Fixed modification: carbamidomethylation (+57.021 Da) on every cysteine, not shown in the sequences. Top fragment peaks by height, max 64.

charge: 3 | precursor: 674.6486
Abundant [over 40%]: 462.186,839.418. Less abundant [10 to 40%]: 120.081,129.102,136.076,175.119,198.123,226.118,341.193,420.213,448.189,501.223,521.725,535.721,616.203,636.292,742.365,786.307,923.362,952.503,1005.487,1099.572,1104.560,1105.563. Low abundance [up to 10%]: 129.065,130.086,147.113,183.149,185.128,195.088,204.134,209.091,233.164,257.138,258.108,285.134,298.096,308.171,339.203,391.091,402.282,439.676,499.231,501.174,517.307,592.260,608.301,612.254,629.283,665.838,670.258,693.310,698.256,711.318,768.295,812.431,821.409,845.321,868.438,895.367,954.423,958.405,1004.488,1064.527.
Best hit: PQCDDLGHFIPLQCHGK [99%]
Modified residues: only the fixed ones | Chemical formula: C87H132N26O26S2 | Calculated mass: 2020.9248 Da | Species: Homo sapiens | Residues whose order the peaks leave open: P1-Q2, C3-D4, L6-G7
Ions assigned:
120.081 imm(F)
129.102 y1-H2O
130.086 y1-NH3
147.113 y1
195.088 internal-GH
198.123 a2
204.134 y2
209.091 b2-NH3
226.118 b2
257.138 internal-HF-CO
285.134 internal-HF
298.096 internal-CH
308.171 internal-LGH
339.203 internal-PLQ
341.193 y3
391.091 internal-CDD
420.213 y7++
462.186 b8++
499.231 internal-PLQC
501.174 b4
501.223 y4
535.721 b9++
592.260 b10++
612.254 y5-NH3
616.203 b5
629.283 y5
636.292 internal-PLQCH
693.310 internal-PLQCHG
742.365 y6
768.295 b7-H2O
786.307 b7
839.418 y7
895.367 a8
923.362 b8
952.503 y8
954.423 y16-NH3++
1099.572 y9

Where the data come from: Sampled organism(s): Homo sapiens. Conditions of this sample: clinical group: histologically normal; time: fetal; material: testis; extract: basic reversed-phase peptide fractionation; method: basic reversed-phase fractionation, LTQ Orbitrap Elite; fraction: 05. Fragmentation mode: HCD.